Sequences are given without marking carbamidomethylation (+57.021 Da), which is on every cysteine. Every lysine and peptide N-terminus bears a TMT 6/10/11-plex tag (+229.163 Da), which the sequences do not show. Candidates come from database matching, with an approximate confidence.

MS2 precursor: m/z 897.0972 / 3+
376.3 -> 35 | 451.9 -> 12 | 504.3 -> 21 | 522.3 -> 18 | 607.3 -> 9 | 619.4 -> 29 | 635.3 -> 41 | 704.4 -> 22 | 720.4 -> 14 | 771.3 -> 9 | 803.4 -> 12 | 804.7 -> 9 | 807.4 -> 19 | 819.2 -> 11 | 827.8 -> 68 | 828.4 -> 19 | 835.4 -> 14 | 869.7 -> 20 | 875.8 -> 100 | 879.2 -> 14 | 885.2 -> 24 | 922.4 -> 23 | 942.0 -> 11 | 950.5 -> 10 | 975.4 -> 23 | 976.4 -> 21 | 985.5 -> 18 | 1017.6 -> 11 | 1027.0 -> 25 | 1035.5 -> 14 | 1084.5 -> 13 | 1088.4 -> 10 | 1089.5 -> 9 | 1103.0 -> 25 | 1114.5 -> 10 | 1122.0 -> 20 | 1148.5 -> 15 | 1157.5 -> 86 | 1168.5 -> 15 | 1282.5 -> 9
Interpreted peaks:
376.3,y1 +K
504.3,y3 +GA
619.4,y4 +D
720.4,y5 +T
807.4,y6 +S
922.4,y7 +D
1035.5,y8 +L
835.4,b5
950.5,b6 +D
1168.5,b8 +SM
1282.5,b9 +N
827.8,b12^2 +DQE
942.0,b14^2 +LD
985.5,b15^2 +S
1122.0,b18^2 +TDG
1157.5,b19^2 +A
1027.0,b16-H2O^2
1084.5,b17-H2O^2
1148.5,b19-H2O^2
704.4,b4 or y11^2
Ranked matches: {"LM[Oxidation]TIMDSMNDQELDSTDGAK": "probable, 90%", "LMTIM[Oxidation]DSMNDQELDSTDGAK": "unlikely, 10%"}
The peaks do not settle the modification site.
Modified residues: oxidation on M2
Calculated monoisotopic mass: 2688.2698 Da
Precursor error: -0.0 ppm
Share of listed intensity explained: 54%
Bonds covered: 12 of 19
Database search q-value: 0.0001
Source protein: Signal recognition particle subunit SRP54 (SRP54, P61011)
Protein positions: 375-394
Observed mass: 2688.270 Da
Order not shown by the fragments: L1-M5, S7-M8, D10-E12

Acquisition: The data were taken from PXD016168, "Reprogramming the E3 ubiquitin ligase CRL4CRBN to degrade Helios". Organism of origin: Homo sapiens. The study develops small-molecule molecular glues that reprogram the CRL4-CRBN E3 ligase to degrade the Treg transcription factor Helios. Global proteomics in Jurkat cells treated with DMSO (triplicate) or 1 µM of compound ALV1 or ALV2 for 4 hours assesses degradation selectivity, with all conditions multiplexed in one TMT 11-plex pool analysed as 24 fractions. Recorded for this sample: run type: fraction series; strain: Jurkat; material: cells; health: T-cell acute lymphoblastic leukemia cell line; time: 4 hours; tmt channels: vehicle (DMSO) x3, ALV1 1 µM, ALV2 1 µM; fraction: 6. Enzymatic digestion was performed using trypsin. Data were collected with CID fragmentation on Orbitrap Fusion Lumos. The fragment scans are low resolution (about ±0.5 m/z).